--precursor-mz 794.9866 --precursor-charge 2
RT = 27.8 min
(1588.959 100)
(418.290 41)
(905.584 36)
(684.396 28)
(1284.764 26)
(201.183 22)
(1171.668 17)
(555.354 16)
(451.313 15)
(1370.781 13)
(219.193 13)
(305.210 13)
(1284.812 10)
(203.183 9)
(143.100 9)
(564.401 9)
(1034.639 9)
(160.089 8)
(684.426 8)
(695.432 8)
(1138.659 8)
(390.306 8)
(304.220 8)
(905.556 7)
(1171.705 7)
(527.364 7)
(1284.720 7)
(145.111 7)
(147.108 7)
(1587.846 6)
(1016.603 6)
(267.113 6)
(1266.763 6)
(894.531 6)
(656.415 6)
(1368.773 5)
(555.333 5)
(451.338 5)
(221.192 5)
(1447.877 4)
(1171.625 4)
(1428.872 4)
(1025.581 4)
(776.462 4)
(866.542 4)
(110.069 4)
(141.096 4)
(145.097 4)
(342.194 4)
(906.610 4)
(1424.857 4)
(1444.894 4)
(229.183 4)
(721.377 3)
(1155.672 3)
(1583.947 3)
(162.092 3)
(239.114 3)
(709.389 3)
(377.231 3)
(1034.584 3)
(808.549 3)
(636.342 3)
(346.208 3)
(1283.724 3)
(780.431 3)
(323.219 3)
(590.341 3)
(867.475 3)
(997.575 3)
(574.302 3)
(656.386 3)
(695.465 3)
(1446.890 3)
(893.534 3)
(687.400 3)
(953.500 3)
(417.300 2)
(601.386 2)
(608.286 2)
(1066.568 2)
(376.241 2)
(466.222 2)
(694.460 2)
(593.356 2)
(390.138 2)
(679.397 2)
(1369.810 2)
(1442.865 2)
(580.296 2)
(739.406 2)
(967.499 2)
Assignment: [+304.2054]-IHEPIMLK[+304.2054]
Confidence: confident, 98%
Mods: an iTRAQ 8-plex tag on the N-terminus and an iTRAQ 8-plex tag on K8 | Monoisotopic mass: 1587.9632 Da | Error: -2.9 ppm | Backbone bonds with an ion: 6 of 7 | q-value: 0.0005 | Protein's organism: Mus musculus | Order taken from the database: P4-I5
Labelled peaks:
- 110.069: imm(H)
- 305.210: cleaved tag
- 390.306: a1
- 418.290: b1
- 451.313: y1
- 527.364: a2
- 555.354: b2
- 564.401: y2
- 656.415: a3
- 684.396: b3
- 695.432: y3
- 866.542: a5
- 894.531: b5
- 905.584: y5
- 997.575: a6
- 1016.603: y6-H2O
- 1025.581: b6
- 1034.639: y6
- 1138.659: b7
- 1171.668: y7
- 1588.959: precursor

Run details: The sample was sourced from Mus musculus. The sample: material: cultured fibroblast cells; time: 24 h treatment; medium: DMEM with 10% fetal bovine serum; mixed in run: normal NIH-3T3 and Ras-transformed NIH-3T3 cells treated with vehicle (DMSO), geldanamycin, PU-H71 or pochoxime A. Peptides were produced with trypsin as the protease. Spectra from TripleTOF 5600.